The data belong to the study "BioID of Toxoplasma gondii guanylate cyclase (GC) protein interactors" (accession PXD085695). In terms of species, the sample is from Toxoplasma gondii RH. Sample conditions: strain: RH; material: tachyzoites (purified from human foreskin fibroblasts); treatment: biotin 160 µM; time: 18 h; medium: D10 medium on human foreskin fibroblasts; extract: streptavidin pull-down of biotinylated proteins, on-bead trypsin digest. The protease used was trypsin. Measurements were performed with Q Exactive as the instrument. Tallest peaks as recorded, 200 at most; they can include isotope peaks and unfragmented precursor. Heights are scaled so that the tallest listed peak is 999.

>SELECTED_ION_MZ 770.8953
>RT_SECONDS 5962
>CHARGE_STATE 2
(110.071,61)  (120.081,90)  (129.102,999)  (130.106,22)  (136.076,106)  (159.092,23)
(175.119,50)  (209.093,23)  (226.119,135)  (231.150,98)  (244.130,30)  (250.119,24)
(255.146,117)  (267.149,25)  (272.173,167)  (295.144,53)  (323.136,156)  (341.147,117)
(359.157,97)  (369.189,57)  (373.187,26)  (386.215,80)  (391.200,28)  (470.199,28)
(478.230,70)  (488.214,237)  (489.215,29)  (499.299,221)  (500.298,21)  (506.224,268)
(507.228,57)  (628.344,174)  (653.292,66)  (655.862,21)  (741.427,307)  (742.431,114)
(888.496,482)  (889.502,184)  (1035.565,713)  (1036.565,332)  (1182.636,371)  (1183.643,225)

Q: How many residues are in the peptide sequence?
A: 12 residues.

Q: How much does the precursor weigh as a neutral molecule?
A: 1539.776 Da, from (m/z − 1.00728) × 2.

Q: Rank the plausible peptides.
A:
* DDKFFFLELNPR (firm)

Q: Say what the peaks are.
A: 175.119 (y1) | 272.173 (y2) | 386.215 (y3) | 499.299 (y4) | 628.344 (y5) | 741.427 (y6) | 888.496 (y7) | 1035.565 (y8) | 1182.636 (y9) | 655.862 (y10++) | 359.157 (b3) | 506.224 (b4) | 653.292 (b5) | 255.146 (y2-NH3) | 369.189 (y3-NH3) | 341.147 (b3-H2O) | 488.214 (b4-H2O) | 478.230 (a4) | 244.130 (int DK) | 267.149 (int FF-CO) | 295.144 (int FF) | 391.200 (int DKF) | 120.081 (F immonium) | 489.215 (b4-H2O M+1) | 500.298 (y4 M+1) | 507.228 (b4 M+1) | 742.431 (y6 M+1) | 889.502 (y7 M+1) | 1036.565 (y8 M+1) | 1183.643 (y9 M+1)

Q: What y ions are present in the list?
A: y1, y2, y3, y4, y5, y6, y7, y8, y9 and y10.

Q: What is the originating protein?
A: Acetyl-CoA carboxylase ACC1 (TGVEG_221320, B9QH60), residues 648 to 659 (shared; other genes: 1).

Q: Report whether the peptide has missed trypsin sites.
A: 1 found, after K3.